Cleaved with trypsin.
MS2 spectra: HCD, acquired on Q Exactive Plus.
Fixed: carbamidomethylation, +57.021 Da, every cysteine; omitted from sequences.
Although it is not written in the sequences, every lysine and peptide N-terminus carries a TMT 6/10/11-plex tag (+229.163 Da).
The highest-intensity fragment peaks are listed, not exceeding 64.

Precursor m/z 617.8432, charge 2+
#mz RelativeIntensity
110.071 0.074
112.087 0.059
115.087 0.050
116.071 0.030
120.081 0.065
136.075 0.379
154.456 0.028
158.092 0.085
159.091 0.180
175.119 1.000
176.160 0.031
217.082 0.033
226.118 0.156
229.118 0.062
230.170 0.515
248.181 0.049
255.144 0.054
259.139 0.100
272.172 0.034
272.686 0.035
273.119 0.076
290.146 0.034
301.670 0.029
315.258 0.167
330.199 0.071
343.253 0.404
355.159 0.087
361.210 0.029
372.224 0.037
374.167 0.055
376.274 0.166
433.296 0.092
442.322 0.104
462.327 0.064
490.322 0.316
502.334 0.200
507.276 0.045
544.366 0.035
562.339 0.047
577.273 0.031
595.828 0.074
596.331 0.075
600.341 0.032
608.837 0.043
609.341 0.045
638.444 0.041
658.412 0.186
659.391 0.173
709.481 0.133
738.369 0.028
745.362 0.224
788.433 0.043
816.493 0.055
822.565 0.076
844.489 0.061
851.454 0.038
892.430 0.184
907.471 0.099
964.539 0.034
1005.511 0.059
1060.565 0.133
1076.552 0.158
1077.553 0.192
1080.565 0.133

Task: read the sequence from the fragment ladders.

Precursor at m/z 617.8432 and 2+, hence neutral mass 1233.672 Da.

For the y series, read from the C-terminus and start from water plus a proton (19.018):
y1 175.119: +156.101 = R
y2 290.146: +115.027 = D
y4 577.273: +287.127 = a gap (could be M + R, or T + W, in either order)
y6 745.362: +168.089 = a gap (could be A + P, in either order)
y7 892.430: +147.068 = F
Remaining mass between the last y ion and MH+: 342.25 = L/I with the terminal +229.16

The b-ion series, read from the N-terminus, with a start of 1.007 (one proton):
b1 343.253: +342.246 = L/I with the terminal +229.16
b2 490.322: +147.069 = F
b4 658.412: +168.090 = a gap (could be A + P, in either order)
b5 844.489: +186.077 = W
b7 1060.565: +216.076 = a gap (could be D + T, or E + S, in either order)
Spacing between the final b ion and MH+ minus water: 156.10 = R

b 844.489 plus y 290.146 differs from the neutral mass plus two protons by 101.05 = T

Combined: LF{168.090}WTDR. These steps give only the mass of each gap. Each L may be isoleucine.

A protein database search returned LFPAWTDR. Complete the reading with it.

PA accounts for the 168.090 gap (calc. 168.090).
Whole peptide: calculated 1233.671 Da, measured 1233.672.

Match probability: 99%
Fragment assignments: 175.119 y1, 290.146 y2, 577.273 y4, 745.362 y6, 892.430 y7, 343.253 b1, 490.322 b2, 658.412 b4, 844.489 b5, 1060.565 b7, 158.092 y1-17, 273.119 y2-17, 374.167 y3-17, 315.258 a1, 462.327 a2, 816.493 a5, 608.837 prec-18^2+, 217.082 internal TD, 112.087 R-17 immonium, 120.081 F immonium, 159.091 W immonium, 230.170 whole tag, 609.341 prec-18^2+ isotope